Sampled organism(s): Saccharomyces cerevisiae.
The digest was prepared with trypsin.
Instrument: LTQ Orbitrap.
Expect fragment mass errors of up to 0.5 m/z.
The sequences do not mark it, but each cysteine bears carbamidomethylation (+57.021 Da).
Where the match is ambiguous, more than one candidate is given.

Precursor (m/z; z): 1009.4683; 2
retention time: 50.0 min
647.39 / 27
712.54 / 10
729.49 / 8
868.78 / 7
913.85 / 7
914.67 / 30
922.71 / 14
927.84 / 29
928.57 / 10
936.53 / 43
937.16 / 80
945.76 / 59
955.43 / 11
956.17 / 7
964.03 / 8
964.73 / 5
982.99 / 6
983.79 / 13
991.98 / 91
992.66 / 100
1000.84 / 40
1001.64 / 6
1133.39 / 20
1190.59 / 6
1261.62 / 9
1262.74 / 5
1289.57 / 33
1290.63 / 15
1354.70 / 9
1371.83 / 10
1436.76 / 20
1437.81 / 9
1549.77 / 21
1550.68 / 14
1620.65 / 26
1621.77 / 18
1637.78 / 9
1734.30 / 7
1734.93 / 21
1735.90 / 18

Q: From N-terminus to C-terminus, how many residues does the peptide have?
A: Its length is 18 residues.

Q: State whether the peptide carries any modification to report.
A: Modifications to report: none.

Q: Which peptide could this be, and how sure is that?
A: RECSNPTCGAGVFLANHK, 0.99

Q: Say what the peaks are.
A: 647.39 is b(5), 712.54 is y(6)-NH3, 729.49 is y(6), 922.71 is y(17)-H2O 2+, 936.53 is b(17) 2+, 1000.84 is p-H2O 2+, 1133.39 is b(10), 1190.59 is b(11), 1261.62 is a(12), 1289.57 is b(12), 1290.63 is b(12) isotope, 1354.70 is y(13)-NH3, 1371.83 is y(13), 1436.76 is b(13), 1437.81 is b(13) isotope, 1549.77 is b(14), 1550.68 is b(14) isotope, 1620.65 is b(15), 1621.77 is b(15) isotope, 1734.93 is b(16), 1735.90 is b(16) isotope

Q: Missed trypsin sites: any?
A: 1, namely after R1.

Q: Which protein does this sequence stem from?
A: Ubiquitin-ribosomal protein eS31 fusion protein (RPS31, P05759), residues 119 to 136.